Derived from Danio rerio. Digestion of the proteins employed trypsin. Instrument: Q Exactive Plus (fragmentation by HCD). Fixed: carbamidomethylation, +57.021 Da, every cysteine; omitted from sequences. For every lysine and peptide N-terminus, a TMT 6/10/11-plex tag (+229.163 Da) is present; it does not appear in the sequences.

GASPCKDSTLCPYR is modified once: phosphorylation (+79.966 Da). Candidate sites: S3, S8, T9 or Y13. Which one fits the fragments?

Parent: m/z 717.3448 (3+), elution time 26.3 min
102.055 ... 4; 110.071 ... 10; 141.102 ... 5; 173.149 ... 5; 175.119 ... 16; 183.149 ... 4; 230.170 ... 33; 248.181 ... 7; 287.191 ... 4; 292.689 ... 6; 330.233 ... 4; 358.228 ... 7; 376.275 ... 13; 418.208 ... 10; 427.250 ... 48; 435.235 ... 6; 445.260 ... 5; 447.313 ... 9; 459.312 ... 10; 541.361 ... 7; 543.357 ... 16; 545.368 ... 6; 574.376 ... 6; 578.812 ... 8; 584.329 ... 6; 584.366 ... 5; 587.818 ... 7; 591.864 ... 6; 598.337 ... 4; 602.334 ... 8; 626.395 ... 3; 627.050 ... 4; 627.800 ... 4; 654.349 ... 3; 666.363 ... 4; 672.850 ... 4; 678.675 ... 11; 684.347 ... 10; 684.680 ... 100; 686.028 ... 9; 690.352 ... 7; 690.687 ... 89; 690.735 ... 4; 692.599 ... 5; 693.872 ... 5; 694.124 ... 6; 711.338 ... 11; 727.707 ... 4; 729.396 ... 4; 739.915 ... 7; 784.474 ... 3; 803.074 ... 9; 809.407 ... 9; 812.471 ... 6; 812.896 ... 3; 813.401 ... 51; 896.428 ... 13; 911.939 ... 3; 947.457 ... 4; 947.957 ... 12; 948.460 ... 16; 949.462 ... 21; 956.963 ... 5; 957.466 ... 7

Agreement with b7++ at 627.800, y11++ at 813.401 and y7 at 896.428 is found for S3 but not for S8. On the basis of b7++ at 627.800, y11++ at 813.401 and y7 at 896.428, the site that fits is S3, not T9. The observation of y3 at 435.235, y11++ at 813.401 and y7 at 896.428 is consistent with S3 and inconsistent with Y13. The modification is on S3: GAS(ph)PCKDSTLCPYR.

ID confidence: 99%
Fragment assignments: 175.119 (y1), 230.170 (whole tag), 287.191 (b1), 330.233 (a2), 358.228 (b2), 418.208 (y3-NH3), 427.250 (b3-H3PO4), 435.235 (y3), 578.812 (b7-H3PO4++), 627.800 (b7++), 672.850 (b9-H3PO4++), 684.680 (p-H3PO4+++), 711.338 (p-H2O+++), 729.396 (b10-H3PO4++), 813.401 (y11++), 896.428 (y7)